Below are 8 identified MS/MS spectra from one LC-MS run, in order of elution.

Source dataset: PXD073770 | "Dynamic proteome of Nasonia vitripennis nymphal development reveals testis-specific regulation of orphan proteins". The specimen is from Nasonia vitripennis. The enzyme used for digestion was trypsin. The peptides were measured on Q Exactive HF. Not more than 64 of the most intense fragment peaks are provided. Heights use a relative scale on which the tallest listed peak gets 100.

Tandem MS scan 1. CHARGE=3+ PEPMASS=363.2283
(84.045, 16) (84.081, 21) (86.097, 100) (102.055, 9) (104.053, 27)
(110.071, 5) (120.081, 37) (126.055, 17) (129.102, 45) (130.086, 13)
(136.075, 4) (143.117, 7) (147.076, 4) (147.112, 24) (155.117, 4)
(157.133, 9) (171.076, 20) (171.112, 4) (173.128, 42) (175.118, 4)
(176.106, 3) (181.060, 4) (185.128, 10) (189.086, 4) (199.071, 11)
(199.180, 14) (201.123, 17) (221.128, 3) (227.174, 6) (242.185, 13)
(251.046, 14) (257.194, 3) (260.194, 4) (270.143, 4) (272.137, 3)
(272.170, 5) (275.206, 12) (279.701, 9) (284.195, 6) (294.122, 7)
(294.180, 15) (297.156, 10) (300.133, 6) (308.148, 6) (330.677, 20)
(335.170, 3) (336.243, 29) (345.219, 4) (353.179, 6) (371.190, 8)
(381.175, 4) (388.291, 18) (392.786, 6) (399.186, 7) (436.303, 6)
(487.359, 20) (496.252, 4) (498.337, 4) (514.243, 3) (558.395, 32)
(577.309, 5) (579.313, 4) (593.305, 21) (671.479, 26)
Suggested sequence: ESSILAVLKK
ID confidence: 99%
Alternatives: none
Mods: none
Calculated monoisotopic mass: 1086.6649 Da
Explained intensity: 50%
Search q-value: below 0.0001
Order not shown by the fragments: E1-S2
What each peak is:
Imm-L/I	86.10
y1-18	129.10
y5	558.40
y6(2+)	336.24
y6	671.48
y1	147.11
Imm-K-17	84.08
y4	487.36
y3	388.29
Imm-E-18	84.05
y1-17	130.09
y2	275.21
b2-18	199.07
a1	102.06
y5(2+)	279.70
b4-18	399.19
int LAV	284.20
y8(2+)	436.30
y7(2+)	392.79
a2	189.09
y2-18	257.19

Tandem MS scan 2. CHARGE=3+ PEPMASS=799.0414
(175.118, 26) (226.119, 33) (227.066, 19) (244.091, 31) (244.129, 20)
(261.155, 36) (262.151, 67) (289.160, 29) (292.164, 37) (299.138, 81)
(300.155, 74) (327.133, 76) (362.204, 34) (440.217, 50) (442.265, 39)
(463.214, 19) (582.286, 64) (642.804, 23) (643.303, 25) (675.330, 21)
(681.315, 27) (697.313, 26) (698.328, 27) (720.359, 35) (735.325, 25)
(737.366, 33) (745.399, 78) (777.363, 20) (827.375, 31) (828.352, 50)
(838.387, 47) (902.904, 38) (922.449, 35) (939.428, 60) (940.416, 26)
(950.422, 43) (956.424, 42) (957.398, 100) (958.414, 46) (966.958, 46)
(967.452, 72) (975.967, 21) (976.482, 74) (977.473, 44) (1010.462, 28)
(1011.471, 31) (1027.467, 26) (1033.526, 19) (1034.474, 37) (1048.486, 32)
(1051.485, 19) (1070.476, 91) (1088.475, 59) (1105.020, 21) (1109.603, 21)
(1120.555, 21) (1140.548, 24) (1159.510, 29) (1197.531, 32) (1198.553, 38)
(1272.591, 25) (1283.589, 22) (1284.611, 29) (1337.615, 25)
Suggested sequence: ADLYKEGQEYKIEMDGYTNK
ID confidence: 99%
Alternatives: none
Mods: none
Calculated monoisotopic mass: 2394.1049 Da
Explained intensity: 37%
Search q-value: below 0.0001
Order not shown by the fragments: A1-D2, Q8-E9, G16-Y17, N19-K20
What each peak is:
y8	957.40
y9	1070.48
b3	300.16
y16(2+) isotope	967.45
y5	582.29
y7	828.35
y14(2+)	838.39
y16(2+)	966.96
y15(2+)	902.90
b9	1034.47
y2	261.16
b6	720.36
y3	362.20
y17(2+)	1048.49
b10	1197.53
y11(2+)	681.32
y6	697.31
y18(2+)	1105.02
y2-17	244.13
b7	777.36
b4	463.21

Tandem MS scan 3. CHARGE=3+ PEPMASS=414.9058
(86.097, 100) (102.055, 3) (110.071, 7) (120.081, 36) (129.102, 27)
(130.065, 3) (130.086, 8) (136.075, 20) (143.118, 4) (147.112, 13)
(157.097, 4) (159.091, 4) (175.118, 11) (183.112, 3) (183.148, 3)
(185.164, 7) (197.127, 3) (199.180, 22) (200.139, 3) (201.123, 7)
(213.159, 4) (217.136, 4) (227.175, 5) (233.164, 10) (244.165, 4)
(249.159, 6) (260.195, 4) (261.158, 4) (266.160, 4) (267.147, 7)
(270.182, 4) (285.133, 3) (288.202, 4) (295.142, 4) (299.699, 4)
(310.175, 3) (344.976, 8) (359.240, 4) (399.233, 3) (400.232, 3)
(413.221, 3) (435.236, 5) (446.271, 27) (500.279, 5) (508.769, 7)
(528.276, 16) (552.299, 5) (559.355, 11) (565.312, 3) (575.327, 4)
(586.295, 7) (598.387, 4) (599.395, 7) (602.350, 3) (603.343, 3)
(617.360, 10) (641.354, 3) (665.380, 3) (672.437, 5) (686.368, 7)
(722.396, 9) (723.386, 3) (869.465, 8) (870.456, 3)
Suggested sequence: ILFFFHKYK
ID confidence: 99%
Alternatives: none
Mods: none
Calculated monoisotopic mass: 1241.6961 Da
Explained intensity: 57%
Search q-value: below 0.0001
Order not shown by the fragments: H6-K7
What each peak is:
Imm-L/I	86.10
Imm-F	120.08
y1-18	129.10
a2	199.18
Imm-Y	136.08
y1	147.11
int LF-28	233.16
y5	722.40
y6	869.47
y1-17	130.09
int FF-28	267.15
y7(2+)	508.77
Imm-H	110.07
b2	227.18
y6(2+)	435.24
y4	575.33
int LF	261.16
int HK	266.16
int FF	295.14
int FH	285.13
y8(2+)	565.31
y2	310.18
Probable co-eluting peptide: GVLLAISR (2+), giving b2 157.10, y1 175.12, b3 270.18, y4 446.27, y5 559.36, y6 672.44

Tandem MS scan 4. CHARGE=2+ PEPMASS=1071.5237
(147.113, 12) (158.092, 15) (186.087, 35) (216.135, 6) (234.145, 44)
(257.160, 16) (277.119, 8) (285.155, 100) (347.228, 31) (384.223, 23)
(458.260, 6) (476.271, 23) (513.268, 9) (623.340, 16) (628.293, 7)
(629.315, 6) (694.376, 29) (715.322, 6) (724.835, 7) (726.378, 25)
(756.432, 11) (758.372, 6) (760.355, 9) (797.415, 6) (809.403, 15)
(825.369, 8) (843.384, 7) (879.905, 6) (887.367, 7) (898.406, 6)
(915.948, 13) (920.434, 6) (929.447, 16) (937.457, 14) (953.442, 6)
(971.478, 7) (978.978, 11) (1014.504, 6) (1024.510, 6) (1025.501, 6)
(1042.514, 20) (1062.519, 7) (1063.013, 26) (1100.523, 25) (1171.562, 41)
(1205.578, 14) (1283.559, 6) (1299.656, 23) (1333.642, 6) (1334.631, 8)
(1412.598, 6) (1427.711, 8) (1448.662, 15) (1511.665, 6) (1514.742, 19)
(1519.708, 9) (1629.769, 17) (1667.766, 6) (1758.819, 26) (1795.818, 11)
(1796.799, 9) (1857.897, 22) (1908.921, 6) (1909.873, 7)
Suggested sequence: NAVVEDSQKAYQDAFEISK
ID confidence: 99%
Alternatives: none
Mods: none
Calculated monoisotopic mass: 2141.0277 Da
Explained intensity: 85%
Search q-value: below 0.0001
Order not shown by the fragments: none
What each peak is:
b3	285.16
y2	234.15
y10	1171.56
b2	186.09
y3	347.23
y6	694.38
prec-17(2+)	1063.01
y15	1758.82
y9	1100.52
b4	384.22
y11	1299.66
y4	476.27
y16	1857.90
b10	1042.51
y13	1514.74
y14	1629.77
a3	257.16
y5	623.34
y16(2+)	929.45
b13	1448.66
y7	809.40
a2	158.09
y8	937.46
b11	1205.58
y1	147.11
y17(2+)	978.98
b16	1795.82
b5	513.27
b14(2+)	760.36
b14	1519.71
y12	1427.71
b8-18	825.37
int FE	277.12
b6	628.29
prec-18(2+)	1062.52
b13(2+)	724.84
b8	843.38
b9	971.48
y2-18	216.14
y15(2+)	879.91
y8-17	920.43
b12	1333.64
y4-18	458.26
b7	715.32
y18(2+)	1014.50
b16(2+)	898.41
b10-18	1024.51

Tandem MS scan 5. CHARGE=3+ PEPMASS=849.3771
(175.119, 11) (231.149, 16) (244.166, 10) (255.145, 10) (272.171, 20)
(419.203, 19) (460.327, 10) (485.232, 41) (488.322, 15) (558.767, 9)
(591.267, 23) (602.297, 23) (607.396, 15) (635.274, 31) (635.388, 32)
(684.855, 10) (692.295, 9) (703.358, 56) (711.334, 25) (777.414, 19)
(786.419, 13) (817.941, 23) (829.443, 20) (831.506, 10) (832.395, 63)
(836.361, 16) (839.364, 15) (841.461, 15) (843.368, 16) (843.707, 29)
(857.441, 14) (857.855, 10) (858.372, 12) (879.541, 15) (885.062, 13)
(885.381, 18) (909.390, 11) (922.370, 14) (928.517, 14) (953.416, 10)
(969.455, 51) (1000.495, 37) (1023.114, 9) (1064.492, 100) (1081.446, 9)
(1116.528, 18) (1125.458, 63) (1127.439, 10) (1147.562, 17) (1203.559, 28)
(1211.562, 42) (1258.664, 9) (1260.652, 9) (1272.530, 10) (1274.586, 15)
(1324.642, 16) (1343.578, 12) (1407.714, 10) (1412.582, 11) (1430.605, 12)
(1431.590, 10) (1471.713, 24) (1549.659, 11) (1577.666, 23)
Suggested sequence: RFDTDGFNGDFASFHETGC(cam)IPR
ID confidence: 99%
Alternatives: none
Mods: carbamidomethylation on C19
Calculated monoisotopic mass: 2545.1081 Da
Explained intensity: 51%
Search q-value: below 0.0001
Order not shown by the fragments: R1-D3, T4-D5, G9-D10, G18-C19
What each peak is:
y7	832.40
b10	1125.46
y6	703.36
y8	969.46
y8(2+)	485.23
b5	635.27
prec-17(3+)	843.71
y10	1203.56
y12(2+)	711.33
b14	1577.67
y5	602.30
y2	272.17
b3	419.20
y9	1116.53
prec-18(3+)	843.37
b7	839.36
y11	1274.59
b16(2+)	922.37
b12	1343.58
b13	1430.61
a14	1549.66
y1	175.12
b13-18	1412.58
b15(2+)	857.86
b8	953.42
y2-17	255.15
b11	1272.53
y9(2+)	558.77
b6	692.30
b19(2+)	1081.45
Probable co-eluting peptide: KVFLFPLM(ox)TEDQSK (2+), giving b4 488.32, b5 635.39, y9 1064.49, y10 1211.56, y11 1324.64, y12 1471.71

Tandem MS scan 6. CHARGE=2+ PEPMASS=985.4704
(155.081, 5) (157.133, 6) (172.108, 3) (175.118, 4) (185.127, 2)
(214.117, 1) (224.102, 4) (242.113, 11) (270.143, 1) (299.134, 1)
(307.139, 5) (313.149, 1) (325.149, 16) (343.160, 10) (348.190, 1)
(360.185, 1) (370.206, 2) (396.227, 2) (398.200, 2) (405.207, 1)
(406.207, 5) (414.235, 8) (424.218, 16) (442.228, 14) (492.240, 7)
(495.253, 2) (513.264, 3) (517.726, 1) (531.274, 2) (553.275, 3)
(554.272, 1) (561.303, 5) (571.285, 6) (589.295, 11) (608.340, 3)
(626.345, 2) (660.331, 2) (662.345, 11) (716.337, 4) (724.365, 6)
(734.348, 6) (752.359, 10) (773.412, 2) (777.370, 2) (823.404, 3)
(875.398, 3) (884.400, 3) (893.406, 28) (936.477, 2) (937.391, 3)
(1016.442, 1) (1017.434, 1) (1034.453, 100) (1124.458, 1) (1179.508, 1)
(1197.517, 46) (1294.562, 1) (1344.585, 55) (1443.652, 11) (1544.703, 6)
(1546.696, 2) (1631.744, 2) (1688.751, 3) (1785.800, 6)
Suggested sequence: AIPGSTVFYPC(cam)DAVSTER
ID confidence: 99%
Alternatives: none
Mods: carbamidomethylation on C11
Calculated monoisotopic mass: 1968.9251 Da
Explained intensity: 75%
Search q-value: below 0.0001
Order not shown by the fragments: A1-I2, A13-V14, T16-E17
What each peak is:
y9	1034.45
y11	1344.59
y10	1197.52
y16(2+)	893.41
int PGSTV	442.23
y6	662.35
y12	1443.65
int PGS	242.11
int PGSTVF	589.30
int PGST	343.16
y4	492.24
y16	1785.80
y13	1544.70
a2	157.13
int PG	155.08
int PGS-18	224.10
y1	175.12
y15	1688.75
y16-18(2+)	884.40
y8	937.39
b7-18	608.34
b9	936.48
y14	1631.74
y7	777.37
b8	773.41
b7	626.35
b2	185.13
y9-17	1017.43
int TVF	348.19
y9-18	1016.44
y3	405.21
y10-18	1179.51
y9(2+)	517.73

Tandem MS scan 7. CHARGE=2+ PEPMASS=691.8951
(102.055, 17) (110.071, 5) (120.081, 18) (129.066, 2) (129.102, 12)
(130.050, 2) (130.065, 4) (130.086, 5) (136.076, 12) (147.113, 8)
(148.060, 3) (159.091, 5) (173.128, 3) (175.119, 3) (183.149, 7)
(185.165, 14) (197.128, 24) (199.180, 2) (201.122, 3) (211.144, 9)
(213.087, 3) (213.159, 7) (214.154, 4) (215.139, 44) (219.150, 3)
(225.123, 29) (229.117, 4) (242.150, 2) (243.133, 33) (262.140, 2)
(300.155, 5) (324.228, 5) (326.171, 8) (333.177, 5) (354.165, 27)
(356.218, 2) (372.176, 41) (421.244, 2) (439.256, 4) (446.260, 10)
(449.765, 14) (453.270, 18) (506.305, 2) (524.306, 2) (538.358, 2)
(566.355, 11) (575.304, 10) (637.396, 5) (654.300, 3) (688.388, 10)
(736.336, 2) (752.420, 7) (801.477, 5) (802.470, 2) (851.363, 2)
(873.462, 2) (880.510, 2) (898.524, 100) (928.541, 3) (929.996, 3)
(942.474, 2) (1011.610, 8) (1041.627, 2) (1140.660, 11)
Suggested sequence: ELEIPLIEIADK
ID confidence: 99%
Alternatives: none
Mods: none
Calculated monoisotopic mass: 1381.7704 Da
Explained intensity: 73%
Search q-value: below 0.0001
Order not shown by the fragments: E1-L2
What each peak is:
y8	898.52
a2	215.14
b3	372.18
b2	243.13
b2-18	225.12
b3-18	354.17
int LEIP	453.27
a1	102.06
y8(2+)	449.77
y1-18	129.10
int PLIEI	566.36
y10	1140.66
y6	688.39
y5	575.30
y4	446.26
int IP	211.14
y9	1011.61
y1	147.11
int IP-28	183.15
int IPL	324.23
int IAD	300.16
int PLIEIA	637.40
y3	333.18
y1-17	130.09
y7	801.48
int LEI	356.22
y2	262.14
y9(2+)	506.31
y8-18	880.51

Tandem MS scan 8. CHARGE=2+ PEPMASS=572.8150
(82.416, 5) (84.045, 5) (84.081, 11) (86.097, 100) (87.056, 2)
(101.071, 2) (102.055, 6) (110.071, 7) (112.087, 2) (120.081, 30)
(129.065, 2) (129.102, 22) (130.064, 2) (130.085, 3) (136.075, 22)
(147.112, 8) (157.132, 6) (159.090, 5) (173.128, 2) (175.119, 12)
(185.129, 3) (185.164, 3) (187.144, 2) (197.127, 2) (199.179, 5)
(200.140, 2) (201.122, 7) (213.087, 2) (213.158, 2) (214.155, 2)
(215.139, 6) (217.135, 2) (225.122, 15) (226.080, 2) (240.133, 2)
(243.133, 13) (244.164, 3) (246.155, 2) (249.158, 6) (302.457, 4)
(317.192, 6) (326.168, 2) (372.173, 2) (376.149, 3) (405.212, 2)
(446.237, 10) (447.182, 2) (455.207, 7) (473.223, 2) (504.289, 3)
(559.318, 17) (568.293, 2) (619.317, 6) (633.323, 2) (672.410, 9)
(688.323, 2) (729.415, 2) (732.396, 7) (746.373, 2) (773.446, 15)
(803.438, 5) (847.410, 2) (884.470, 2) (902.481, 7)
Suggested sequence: (ac)-SLETLLEAAR
ID confidence: 99%
Alternatives: none
Mods: acetylation on the N-terminus
Calculated monoisotopic mass: 1143.6136 Da
Explained intensity: 48%
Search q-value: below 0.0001
Order not shown by the fragments: S1-L2
What each peak is:
Imm-L/I	86.10
y5	559.32
b2-18	225.12
y7	773.45
b2	243.13
y1	175.12
y4	446.24
b4-18	455.21
a1	102.06
a2	215.14
y3	317.19
Imm-E-18	84.05
b3	372.17
y2	246.16
b4	473.22
b5-18	568.29
Imm-R-17	112.09